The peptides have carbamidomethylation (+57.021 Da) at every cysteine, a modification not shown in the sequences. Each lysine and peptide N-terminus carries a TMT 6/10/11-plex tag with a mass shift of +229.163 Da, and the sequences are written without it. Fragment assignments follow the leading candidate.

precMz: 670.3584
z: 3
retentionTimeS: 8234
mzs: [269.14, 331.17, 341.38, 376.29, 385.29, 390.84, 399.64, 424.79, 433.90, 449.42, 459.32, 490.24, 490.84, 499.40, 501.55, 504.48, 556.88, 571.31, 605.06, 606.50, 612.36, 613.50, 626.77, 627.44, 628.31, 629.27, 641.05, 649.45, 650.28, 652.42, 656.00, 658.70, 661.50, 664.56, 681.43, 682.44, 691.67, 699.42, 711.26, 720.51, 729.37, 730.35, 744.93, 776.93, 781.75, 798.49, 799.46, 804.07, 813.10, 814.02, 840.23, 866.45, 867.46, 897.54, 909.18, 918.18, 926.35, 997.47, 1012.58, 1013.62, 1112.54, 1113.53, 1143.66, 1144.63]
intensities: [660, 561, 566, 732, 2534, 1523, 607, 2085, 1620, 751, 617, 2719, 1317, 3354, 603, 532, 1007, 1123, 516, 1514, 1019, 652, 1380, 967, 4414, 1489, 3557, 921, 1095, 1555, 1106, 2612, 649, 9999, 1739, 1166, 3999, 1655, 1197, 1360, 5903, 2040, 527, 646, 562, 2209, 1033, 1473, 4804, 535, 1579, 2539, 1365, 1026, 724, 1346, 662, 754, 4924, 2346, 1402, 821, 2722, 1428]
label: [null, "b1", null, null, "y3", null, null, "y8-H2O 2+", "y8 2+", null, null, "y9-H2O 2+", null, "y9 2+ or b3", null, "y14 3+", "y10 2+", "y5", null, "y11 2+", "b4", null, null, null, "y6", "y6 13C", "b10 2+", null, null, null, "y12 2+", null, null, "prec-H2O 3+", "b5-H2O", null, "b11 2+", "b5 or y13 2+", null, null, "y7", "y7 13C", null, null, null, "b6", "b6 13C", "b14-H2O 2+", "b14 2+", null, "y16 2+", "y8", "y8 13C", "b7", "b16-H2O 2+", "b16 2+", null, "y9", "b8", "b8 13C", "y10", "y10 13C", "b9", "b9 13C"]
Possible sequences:
  TPALSVVDMHTGGEPLR	99%
PTMs: only the fixed ones
Monoisotopic mass: 2008.0615 Da
Precursor mass error: -4.0 ppm
Share of listed intensity explained: 78%
Bond coverage: 13 of 16
Protein: trans-L-3-hydroxyproline dehydratase (L3hypdh, A6HC29)
Protein's organism: Rattus norvegicus
Precursor neutral mass: 2008.053 Da
Residues whose order the peaks leave open: P2-A3, G13-E14, P15-L16

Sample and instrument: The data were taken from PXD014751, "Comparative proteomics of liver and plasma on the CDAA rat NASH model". The sample analysed here came from Rattus norvegicus. Sample conditions: strain: Han Wistar (RjHan:WI); time: 12 weeks on diet; diet: CDAA and CSAA animals mixed in one TMT plex. Proteins were digested with trypsin. Acquisition: CID on Orbitrap Fusion Lumos. The fragment scans are low resolution (about ±0.5 m/z).